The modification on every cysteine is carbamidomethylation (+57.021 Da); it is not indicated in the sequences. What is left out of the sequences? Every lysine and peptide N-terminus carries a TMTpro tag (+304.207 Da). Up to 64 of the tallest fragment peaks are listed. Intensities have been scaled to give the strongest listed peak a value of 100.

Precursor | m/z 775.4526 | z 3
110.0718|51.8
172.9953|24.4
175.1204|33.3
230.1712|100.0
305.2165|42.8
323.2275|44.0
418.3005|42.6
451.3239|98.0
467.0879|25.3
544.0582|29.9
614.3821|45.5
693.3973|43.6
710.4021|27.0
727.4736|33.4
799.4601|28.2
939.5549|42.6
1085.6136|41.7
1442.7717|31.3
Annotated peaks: cleaved tag at 305.2165, b1+ at 418.3005, y1+ at 451.3239, y2+ at 614.3821, b6++ at 693.3973, b3+ at 710.4021, y3+ at 727.4736, y8-NH3++ at 799.4601, y5+ at 939.5549
Possible peptides:
1. LYEKENPDIYK - very high, 99%
PTMs: only the fixed ones; Elemental formula: C89[13C]21H173N17[15N]6O30; Error: +4.9 ppm; Share of listed intensity explained: 51%; Bonds covered: 6 of 10; Source protein: WW domain-binding protein 11 (Wbp11, Q923D5); Position in protein: 95-105; Organism: Mus musculus; Stretches of unproven order: Y2-E3, K4-N6, P7-D8

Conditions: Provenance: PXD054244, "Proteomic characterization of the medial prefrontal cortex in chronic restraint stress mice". The sample originates from Mus musculus. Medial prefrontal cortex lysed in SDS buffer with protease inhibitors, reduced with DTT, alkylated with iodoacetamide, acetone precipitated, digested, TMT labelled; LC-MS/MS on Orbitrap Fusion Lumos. Sample details: material: medial prefrontal cortex. The enzyme used for digestion was trypsin. The instrument was Orbitrap Fusion Lumos.